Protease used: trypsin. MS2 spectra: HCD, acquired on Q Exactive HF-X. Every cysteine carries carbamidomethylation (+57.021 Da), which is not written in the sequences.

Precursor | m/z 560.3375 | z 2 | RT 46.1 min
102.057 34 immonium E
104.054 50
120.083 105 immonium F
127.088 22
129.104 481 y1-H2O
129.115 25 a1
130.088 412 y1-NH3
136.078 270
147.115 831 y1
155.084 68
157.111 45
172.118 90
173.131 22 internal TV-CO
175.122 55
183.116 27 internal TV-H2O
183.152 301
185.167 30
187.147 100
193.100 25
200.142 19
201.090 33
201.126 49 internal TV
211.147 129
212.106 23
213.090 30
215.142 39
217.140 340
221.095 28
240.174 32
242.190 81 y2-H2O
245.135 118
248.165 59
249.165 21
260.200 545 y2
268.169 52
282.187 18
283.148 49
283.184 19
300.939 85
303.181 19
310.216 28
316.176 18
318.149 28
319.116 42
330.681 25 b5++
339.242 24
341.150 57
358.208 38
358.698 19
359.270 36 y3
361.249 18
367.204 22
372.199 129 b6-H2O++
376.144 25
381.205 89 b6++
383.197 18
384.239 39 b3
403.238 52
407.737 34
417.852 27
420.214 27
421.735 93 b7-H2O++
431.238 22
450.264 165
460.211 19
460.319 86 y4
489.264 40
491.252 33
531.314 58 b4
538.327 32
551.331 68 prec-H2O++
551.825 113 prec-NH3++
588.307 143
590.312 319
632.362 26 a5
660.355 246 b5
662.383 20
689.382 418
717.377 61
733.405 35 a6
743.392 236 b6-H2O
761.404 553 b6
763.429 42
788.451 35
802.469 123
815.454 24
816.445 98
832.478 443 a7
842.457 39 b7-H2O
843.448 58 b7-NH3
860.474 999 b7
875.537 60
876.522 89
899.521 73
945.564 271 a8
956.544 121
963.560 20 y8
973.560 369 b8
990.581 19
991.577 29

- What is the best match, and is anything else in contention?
  RNIFETVIK 99%
Looks chimeric with: YGPIVTWQR, charge 2, m/z 560.31; its peaks: y1 175.122, b2 221.095, y2 303.181, b3 318.149, b4 431.238, y3 489.264, y4 590.312, y5 689.382, y6 802.469, y7 899.521, y8 956.544